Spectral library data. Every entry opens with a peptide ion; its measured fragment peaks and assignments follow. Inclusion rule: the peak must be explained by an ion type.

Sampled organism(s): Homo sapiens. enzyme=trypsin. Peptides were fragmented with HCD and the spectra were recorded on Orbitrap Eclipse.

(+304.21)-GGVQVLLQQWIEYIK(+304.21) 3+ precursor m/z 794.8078
159.091 [32.09%] (immonium W)
451.320 [47.73%] (y1)
518.327 [45.05%] (b3)
564.403 [46.97%] (y2)
646.385 [100.00%] (b4)
745.453 [87.78%] (b5)
838.503 [21.22%] (y4-18)
858.538 [50.76%] (b6)
971.621 [31.64%] (b7)
P(correct): 99%

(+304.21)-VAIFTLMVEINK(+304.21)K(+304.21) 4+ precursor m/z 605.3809
120.081 [55.42%] (immonium F)
305.215 [12.70%] (tag ion)
404.283 [27.93%] (b1)
451.321 [33.08%] (y1)
475.320 [73.83%] (b2)
499.337 [16.59%] (y3^2)
555.878 [15.82%] (y4^2)
588.405 [100.00%] (b3)
620.401 [14.04%] (y5^2)
620.901 [14.26%] (y5^2 isotope)
669.935 [12.07%] (y6^2)
735.472 [47.29%] (b4)
818.510 [59.62%] (b5-18)
836.522 [40.38%] (b5)
949.607 [14.77%] (b6)
P(correct): 99%

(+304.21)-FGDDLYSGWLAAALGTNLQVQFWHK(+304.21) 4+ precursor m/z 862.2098
120.081 [7.18%] (immonium F)
136.076 [35.35%] (immonium Y)
159.091 [100.00%] (immonium W)
185.128 [6.71%] (LA internal)
214.118 [6.68%] (AAA internal)
256.166 [7.05%] (LAA internal)
451.320 [41.82%] (y1)
588.379 [59.72%] (y2)
624.332 [11.76%] (b3)
695.401 [7.73%] (y8^2)
739.358 [79.93%] (b4)
774.458 [25.49%] (y3)
852.443 [81.74%] (b5)
921.526 [22.51%] (y4)
987.508 [7.76%] (a6)
1015.505 [41.85%] (b6)
1032.560 [20.86%] (y5-17)
1049.585 [11.61%] (y5)
1084.527 [13.71%] (b7-18)
1102.539 [17.20%] (b7)
1141.549 [18.42%] (b8-18)
1148.651 [13.85%] (y6)
1159.558 [87.70%] (b8)
1317.645 [7.11%] (a9)
1345.631 [7.75%] (b9)
P(correct): 99%